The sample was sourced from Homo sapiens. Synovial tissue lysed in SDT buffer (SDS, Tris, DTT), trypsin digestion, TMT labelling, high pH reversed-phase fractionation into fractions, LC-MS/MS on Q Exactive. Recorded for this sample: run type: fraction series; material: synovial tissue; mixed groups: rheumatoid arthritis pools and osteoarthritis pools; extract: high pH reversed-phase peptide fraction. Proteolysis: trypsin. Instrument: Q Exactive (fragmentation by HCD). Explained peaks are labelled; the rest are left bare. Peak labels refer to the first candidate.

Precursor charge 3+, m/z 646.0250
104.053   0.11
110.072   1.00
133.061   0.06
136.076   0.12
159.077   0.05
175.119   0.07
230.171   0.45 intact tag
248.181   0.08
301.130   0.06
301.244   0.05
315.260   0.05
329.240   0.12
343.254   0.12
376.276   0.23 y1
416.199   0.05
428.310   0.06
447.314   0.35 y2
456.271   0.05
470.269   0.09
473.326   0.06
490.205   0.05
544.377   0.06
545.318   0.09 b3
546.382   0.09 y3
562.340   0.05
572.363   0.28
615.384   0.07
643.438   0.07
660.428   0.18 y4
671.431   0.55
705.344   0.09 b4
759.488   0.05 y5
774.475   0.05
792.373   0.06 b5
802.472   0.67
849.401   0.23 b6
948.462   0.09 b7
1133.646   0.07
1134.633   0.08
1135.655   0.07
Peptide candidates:
* (tmt)-DTVC(cam)SGVTGAVNVAK(tmt), probability 0.99
Modified residues: a TMT 6/10/11-plex tag on the N-terminus, carbamidomethylation on C4 and a TMT 6/10/11-plex tag on K15
Mass error: +1.6 ppm
Matched intensity: 31%
Backbone bonds with an ion: 10 of 14
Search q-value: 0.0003
From protein: Perilipin-4 (PLIN4, Q96Q06)
Position in protein: 929-943
Taxon: Homo sapiens
Measured neutral mass: 1935.053 Da
Stretches of unproven order: D1-V3, T8-A10